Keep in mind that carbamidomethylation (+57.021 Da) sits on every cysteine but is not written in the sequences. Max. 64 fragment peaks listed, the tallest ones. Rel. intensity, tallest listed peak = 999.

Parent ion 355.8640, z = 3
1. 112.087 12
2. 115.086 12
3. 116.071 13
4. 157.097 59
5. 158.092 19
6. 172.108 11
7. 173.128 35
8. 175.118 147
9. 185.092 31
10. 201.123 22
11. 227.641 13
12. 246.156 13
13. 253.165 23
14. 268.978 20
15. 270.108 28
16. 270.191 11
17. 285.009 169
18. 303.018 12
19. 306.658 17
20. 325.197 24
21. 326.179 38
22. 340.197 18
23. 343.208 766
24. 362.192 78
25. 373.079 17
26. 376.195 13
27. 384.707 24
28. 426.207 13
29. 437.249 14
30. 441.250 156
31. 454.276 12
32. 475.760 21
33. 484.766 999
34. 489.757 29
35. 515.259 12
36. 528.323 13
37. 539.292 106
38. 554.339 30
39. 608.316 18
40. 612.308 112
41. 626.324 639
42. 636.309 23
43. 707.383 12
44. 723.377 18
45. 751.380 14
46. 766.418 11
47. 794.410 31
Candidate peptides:
1) PSLRPGDPAR | high, 99%
Mods: none | Formula: C45H76N16O14 | Error: -2.4 ppm
Peaks accounted for:
1. 112.087 12 immonium R-NH3
2. 115.086 12 unknown
3. 116.071 13 unknown
4. 157.097 59 a2
5. 158.092 19 y1-NH3
6. 172.108 11 y3^2
7. 173.128 35 int SL-CO
8. 175.118 147 y1
9. 185.092 31 b2
10. 201.123 22 int SL
11. 227.641 13 b4^2
12. 246.156 13 y2
13. 253.165 23 unknown
14. 268.978 20 unknown
15. 270.108 28 int PGD
16. 270.191 11 int LR
17. 285.009 169 unknown
18. 303.018 12 unknown
19. 306.658 17 y6^2
20. 325.197 24 y3-H2O
21. 326.179 38 y3-NH3
22. 340.197 18 unknown
23. 343.208 766 y3
24. 362.192 78 b7^2
25. 373.079 17 unknown
26. 376.195 13 y7-NH3^2
27. 384.707 24 y7^2
28. 426.207 13 int RPGD
29. 437.249 14 b4-NH3
30. 441.250 156 y8^2
31. 454.276 12 b4
32. 475.760 21 y9-H2O^2
33. 484.766 999 y9^2
34. 489.757 29 unknown
35. 515.259 12 y5
36. 528.323 13 unknown
37. 539.292 106 unknown
38. 554.339 30 unknown
39. 608.316 18 unknown
40. 612.308 112 y6
41. 626.324 639 unknown
42. 636.309 23 unknown
43. 707.383 12 unknown
44. 723.377 18 b7
45. 751.380 14 y7-NH3
46. 766.418 11 unknown
47. 794.410 31 unknown

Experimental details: Species sampled: Homo sapiens. Fragmentation was done with HCD.